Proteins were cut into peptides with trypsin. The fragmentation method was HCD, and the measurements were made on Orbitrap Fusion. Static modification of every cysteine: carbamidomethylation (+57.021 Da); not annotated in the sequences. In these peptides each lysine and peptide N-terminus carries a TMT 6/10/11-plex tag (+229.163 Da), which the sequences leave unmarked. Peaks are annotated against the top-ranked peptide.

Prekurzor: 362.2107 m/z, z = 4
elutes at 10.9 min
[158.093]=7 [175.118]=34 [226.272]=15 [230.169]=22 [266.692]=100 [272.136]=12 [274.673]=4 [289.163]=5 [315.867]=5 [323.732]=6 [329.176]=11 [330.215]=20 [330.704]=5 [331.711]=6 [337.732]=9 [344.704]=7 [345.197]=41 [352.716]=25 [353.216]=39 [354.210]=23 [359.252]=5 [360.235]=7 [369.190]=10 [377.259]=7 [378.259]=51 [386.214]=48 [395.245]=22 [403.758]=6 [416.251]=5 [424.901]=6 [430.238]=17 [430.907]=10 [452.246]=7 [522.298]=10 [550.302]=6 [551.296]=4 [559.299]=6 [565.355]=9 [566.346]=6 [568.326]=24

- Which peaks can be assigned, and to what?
  175.118: y1 +R
289.163: y2 +N
386.214: y3 +P
329.176: y5^2 +RD
337.732: b2^2 +SK
395.245: b3^2 +D
315.867: b4^3 +R
354.210: b5^3 +D
158.093: y1-17
272.136: y2-17
369.190: y3-17
522.298: b5-17^2
230.169: whole tag

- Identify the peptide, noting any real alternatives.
  #1 SKDRDPNR (0.99)

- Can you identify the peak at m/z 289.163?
  At m/z 289.163 the ion is y2, which denotes the last 2 residues (NR), charge 1+.